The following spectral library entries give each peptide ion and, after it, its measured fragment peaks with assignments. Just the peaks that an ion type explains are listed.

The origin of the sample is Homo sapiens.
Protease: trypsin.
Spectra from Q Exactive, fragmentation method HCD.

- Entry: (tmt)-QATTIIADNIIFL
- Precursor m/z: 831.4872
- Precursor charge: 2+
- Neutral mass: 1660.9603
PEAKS
120.081; 243 "immonium F"
199.181; 48 "internal-II-CO"
227.176; 46 "internal-II"
230.078; 43 "internal-DN"
230.170; 332 "cleaved tag"
279.171; 44 "y2"
300.157; 40 "internal-IAD"
301.115; 64 "internal-ADN"
358.229; 190 "b1"
414.198; 55 "internal-IADN"
429.268; 231 "b2"
530.314; 82 "b3"
613.351; 73 "b4-H2O"
631.362; 498 "b4"
726.440; 165 "b5-H2O"
744.448; 999 "b5"
857.530; 332 "b6"
1043.597; 264 "b8"
1157.631; 273 "b9"
//
Est. probability: 0.99

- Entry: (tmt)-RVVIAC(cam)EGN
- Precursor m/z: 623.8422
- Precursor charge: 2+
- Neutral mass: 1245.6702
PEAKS
133.043; 272 "immonium C(cam)"
133.061; 658 "y1"
173.055; 518 "y2-NH3"
190.082; 252 "y2"
230.170; 999 "cleaved tag"
232.074; 218 "internal-AC(cam)"
262.085; 219 "internal-C(cam)E-CO"
290.080; 352 "internal-C(cam)E"
347.102; 207 "internal-C(cam)EG"
349.250; 228 "b4++"
361.118; 68 "internal-AC(cam)E"
384.767; 514 "b5++"
386.271; 285 "b1"
457.342; 69 "a2"
462.128; 88 "y4-NH3"
464.782; 562 "b6++"
468.312; 311 "b2-NH3"
479.155; 72 "y4"
529.304; 500 "b7++"
556.412; 97 "a3"
557.816; 558 "b8++"
567.382; 958 "b3-NH3"
584.407; 437 "b3"
615.328; 885 "p-NH3++"
669.495; 371 "a4"
680.464; 766 "b4-NH3"
697.492; 295 "b4"
740.537; 269 "a5"
751.501; 596 "b5-NH3"
768.531; 465 "b5"
911.534; 75 "b6-NH3"
1029.608; 524 "a7"
1057.613; 182 "b7"
1086.635; 68 "a8"
1114.626; 105 "b8"
//
Est. probability: 0.99

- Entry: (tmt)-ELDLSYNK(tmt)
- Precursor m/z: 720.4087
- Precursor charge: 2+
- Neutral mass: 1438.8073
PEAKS
136.076; 32 "immonium Y"
230.170; 999 "cleaved tag"
331.218; 226 "a1"
359.213; 338 "b1"
376.276; 354 "y1"
444.301; 42 "a2"
472.297; 133 "b2"
473.294; 88 "y2-NH3"
490.319; 175 "y2"
587.324; 803 "b3"
653.382; 138 "y3"
700.412; 135 "b4"
711.405; 87 "p-H2O++"
740.415; 216 "y4"
769.429; 106 "b5-H2O"
787.441; 205 "b5"
853.501; 300 "y5"
922.512; 32 "a6"
950.502; 34 "b6"
951.503; 38 "y6-NH3"
968.529; 126 "y6"
1064.546; 100 "b7"
1081.617; 101 "y7"
//
Est. probability: 0.99